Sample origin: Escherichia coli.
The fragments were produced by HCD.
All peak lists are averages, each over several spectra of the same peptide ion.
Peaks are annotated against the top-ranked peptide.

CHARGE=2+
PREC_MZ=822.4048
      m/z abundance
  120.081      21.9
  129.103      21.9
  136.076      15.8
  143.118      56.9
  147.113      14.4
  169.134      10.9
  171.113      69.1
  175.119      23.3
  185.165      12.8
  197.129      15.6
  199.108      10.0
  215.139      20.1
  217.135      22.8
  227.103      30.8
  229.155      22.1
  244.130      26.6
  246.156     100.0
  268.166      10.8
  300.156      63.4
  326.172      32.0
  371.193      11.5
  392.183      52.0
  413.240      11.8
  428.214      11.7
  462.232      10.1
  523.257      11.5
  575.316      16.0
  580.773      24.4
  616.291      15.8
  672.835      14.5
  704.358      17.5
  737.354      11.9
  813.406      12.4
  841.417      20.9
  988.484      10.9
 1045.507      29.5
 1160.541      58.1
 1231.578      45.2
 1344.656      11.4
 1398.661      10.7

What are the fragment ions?
ion	m/z
y1 +R	175.119
y2 +A	246.156
y4 +TD	462.232
y5 +L	575.316
y6 +E	704.358
y7 +H	841.417
y8 +F	988.484
y9 +G	1045.507
y9 2+	523.257
y10 +N[+0.9840]	1160.541
y10 2+	580.773
y11 +A	1231.578
y11 2+	616.291
y12 +L	1344.656
y12 2+	672.835
y13 2+ +E	737.354
b2 +GI	171.113
b3 +E	300.156
b4 +L	413.240
b13	1398.661
a2	143.118
parent-H2O 2+	813.406
internal LT-H2O	197.129
internal LT	215.139
Imm-F	120.081

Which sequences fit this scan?
* GIELAN[+0.9840]GFHELTDAR [confident]

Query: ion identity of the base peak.
The signal at m/z 246.156 corresponds to y2, namely the last 2 residues (AR), charge 1+.

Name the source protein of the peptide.
Elongation factor P--(R)-beta-lysine ligase (epmA, P0A8N7), residues 242 to 256.

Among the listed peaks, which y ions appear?
y1, y2, y4, y5, y6, y7, y8, y9, y10, y11, y12 and y13.

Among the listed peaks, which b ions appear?
b2, b3, b4 and b13.